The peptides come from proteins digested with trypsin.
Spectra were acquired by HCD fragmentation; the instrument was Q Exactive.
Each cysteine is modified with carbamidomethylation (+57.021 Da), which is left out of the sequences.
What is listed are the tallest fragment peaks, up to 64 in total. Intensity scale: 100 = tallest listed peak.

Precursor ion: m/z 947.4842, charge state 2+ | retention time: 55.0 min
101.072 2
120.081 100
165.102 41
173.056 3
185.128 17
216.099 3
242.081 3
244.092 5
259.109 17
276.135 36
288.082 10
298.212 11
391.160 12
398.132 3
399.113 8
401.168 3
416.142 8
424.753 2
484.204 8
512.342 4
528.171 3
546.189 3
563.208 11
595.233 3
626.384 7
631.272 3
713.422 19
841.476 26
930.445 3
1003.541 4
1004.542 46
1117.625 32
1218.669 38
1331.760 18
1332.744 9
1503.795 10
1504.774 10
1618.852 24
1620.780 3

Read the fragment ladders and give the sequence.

The precursor sits at m/z 947.4842 with charge 2+, so the neutral mass is 1892.954 Da.

Series: y; read from: C-terminus; start: water plus a proton (19.018):
y1 185.128: +166.110 = R(+10.01)
y2 298.212: +113.084 = L/I
y4 512.342: +214.130 = a gap, perhaps L/I + T
y5 626.384: +114.042 = N
y6 713.422: +87.038 = S
y7 841.476: +128.054 = Q
y8 1004.542: +163.066 = Y
y9 1117.625: +113.083 = L/I
y10 1218.669: +101.044 = T
y11 1331.760: +113.091 = L/I
y13 1503.795: +172.035 = a gap, perhaps D + G
Step from the last y ion to MH+: 390.17 = a gap, left open

b ladder from the N-terminus, baseline proton = 1.007:
b2 276.135: +275.128 = a gap, perhaps F + Q, or K + M(+15.99)
b3 391.160: +115.025 = D
b5 563.208: +172.048 = a gap, perhaps D + G

The steps fix {275.128}D{172.048}LTLYQSN{214.130}LR[Label:13C(6)15N(4)], where a mass stands for residues that they leave open. Any L could be I.

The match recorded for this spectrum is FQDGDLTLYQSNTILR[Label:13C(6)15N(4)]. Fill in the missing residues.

FQ accounts for the 275.128 gap (calc. 275.127).
GD accounts for the 172.048 gap (calc. 172.048).
TI accounts for the 214.130 gap (calc. 214.132).
Whole peptide: calculated 1892.951 Da, measured 1892.954.

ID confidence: 99%
Annotated peaks: y1 = 185.128, y2 = 298.212, y4 = 512.342, y5 = 626.384, y6 = 713.422, y7 = 841.476, y8 = 1004.542, y9 = 1117.625, y10 = 1218.669, y11 = 1331.760, y13 = 1503.795, y14 = 1618.852, b2 = 276.135, b3 = 391.160, b5 = 563.208, b2-NH3 = 259.109, b5-NH3 = 546.189, internal-DG = 173.056, internal-QS = 216.099, internal-QD = 244.092, internal-DGD = 288.082, internal-DGDL = 401.168, internal-QDGD = 416.142, Q immonium = 101.072, F immonium = 120.081